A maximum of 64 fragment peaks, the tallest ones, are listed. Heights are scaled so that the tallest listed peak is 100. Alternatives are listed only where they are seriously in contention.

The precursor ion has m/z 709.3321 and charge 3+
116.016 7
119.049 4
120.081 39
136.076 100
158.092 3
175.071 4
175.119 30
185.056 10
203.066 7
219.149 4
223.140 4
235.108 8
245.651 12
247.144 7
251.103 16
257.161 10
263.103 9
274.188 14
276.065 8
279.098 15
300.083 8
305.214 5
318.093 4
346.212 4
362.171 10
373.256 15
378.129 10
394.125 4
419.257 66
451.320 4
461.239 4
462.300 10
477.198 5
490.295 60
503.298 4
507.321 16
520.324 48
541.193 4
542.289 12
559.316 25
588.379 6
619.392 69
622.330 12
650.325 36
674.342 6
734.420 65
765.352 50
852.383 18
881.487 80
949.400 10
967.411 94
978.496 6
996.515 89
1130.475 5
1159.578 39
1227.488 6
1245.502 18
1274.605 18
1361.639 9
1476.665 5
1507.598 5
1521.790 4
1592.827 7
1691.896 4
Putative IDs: {"(tmtpro)-NAC(cam)DSDYDFDVFVVR": "almost certain"}
Mods: a TMTpro tag on the N-terminus and carbamidomethylation on C3 | Elemental formula: C87[13C]7H137N21[15N]2O31S | Calculated mass: 2124.9747 Da | Intensity explained: 91% | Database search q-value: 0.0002 | Source protein: NADH dehydrogenase [ubiquinone] flavoprotein 1, mitochondrial (Ndufv1, A0A8I6ALF5) | Protein positions: 185-199 | Protein's organism: Rattus norvegicus | Precursor neutral mass: 2124.974 Da
Assigned peaks:
120.081 imm. F
136.076 imm. Y
158.092 y(1)-17
175.071 internal-DS-28
175.119 y(1)
185.056 internal-DS-18
203.066 internal-DS
219.149 internal-VF-28
235.108 internal-DF-28
247.144 internal-VF
251.103 internal-DY-28
257.161 y(2)-17
263.103 internal-DF
274.188 y(2)
276.065 internal-C(cam)D
279.098 internal-DY
300.083 internal-DSD-18
305.214 tag ion
318.093 internal-DSD
346.212 internal-VFV
362.171 internal-FDV
373.256 y(3)
378.129 internal-DFD
394.125 internal-DYD
419.257 b(1)
461.239 internal-DVFV
462.300 a(2)
477.198 internal-DFDV
490.295 b(2)
503.298 y(4)-17
520.324 y(4)
541.193 internal-DYDF
619.392 y(5)
622.330 a(3)
650.325 b(3)
734.420 y(6)
765.352 b(4)
852.383 b(5)
881.487 y(7)
949.400 b(6)-18
967.411 b(6)
978.496 y(8)-18
996.515 y(8)
1130.475 b(7)
1159.578 y(9)
1227.488 b(8)-18
1245.502 b(8)
1274.605 y(10)
1361.639 y(11)
1476.665 y(12)
1507.598 b(10)

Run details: Organism: Rattus norvegicus. Recorded for this sample: material: hippocampus; time: young adult (8 weeks old at start); tmt mix: ethanol gavage and water gavage rats; fraction: 16. Digestion was done with trypsin. Measurements were performed with Q Exactive HF as the instrument.